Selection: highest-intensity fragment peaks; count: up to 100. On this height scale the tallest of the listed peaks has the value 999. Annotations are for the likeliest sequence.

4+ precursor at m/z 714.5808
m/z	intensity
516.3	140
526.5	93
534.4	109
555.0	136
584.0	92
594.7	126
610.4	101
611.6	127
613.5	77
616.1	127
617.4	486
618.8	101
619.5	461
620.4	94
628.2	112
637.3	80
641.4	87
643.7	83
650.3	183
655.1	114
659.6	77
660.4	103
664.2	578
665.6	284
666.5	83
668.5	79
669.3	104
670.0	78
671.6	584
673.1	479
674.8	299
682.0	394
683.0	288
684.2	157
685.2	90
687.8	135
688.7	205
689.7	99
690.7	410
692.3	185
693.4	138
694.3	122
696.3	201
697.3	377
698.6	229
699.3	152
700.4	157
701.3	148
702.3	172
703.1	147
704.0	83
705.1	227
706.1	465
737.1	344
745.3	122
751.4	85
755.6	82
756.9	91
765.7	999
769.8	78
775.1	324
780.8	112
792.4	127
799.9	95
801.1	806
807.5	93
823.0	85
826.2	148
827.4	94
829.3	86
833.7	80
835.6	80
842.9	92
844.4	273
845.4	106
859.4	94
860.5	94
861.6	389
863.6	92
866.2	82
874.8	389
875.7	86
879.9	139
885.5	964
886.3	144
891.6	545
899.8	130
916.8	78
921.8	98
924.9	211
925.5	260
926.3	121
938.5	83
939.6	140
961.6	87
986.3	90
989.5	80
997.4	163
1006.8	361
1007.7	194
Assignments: y_5 (619.5) | y_11(2+) (673.1) | y_13(2+) +GQ (765.7) | y_14(2+) +A (801.1) | y_15(2+) +M[+15.9949] (874.8) | y_17(2+) +YT (1006.8) | y_17(3+) (671.6) | b_5 (516.3) | b_8 +GDG (745.3) | b_9 +V (844.4) | b_13(2+) (664.2) | b_17(2+) (891.6) | y_5+i (620.4) | b_9+i (845.4)
Possible sequences:
1. SPPAYGDGVYTM[+15.9949]AGQNRPNPFDISER (99%)
Modified residues: oxidation on M12
Molecular formula: C123H183N35O42S
Matched intensity: 30%
Bonds covered: 9 of 25
Order not fixed by the main ion series: S1-Y5, G6-G8, Y10-T11, G14-Q15, N16-R17, P18-F21, D22-R26

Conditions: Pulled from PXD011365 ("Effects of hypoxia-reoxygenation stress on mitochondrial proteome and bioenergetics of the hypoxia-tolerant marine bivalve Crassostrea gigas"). Species sampled: Magallana gigas. Conditions of this sample: material: gill mitochondria. Digestion: trypsin. For these spectra the fragmentation method was CID. Low-resolution MS/MS; allow 0.5 m/z on fragment masses.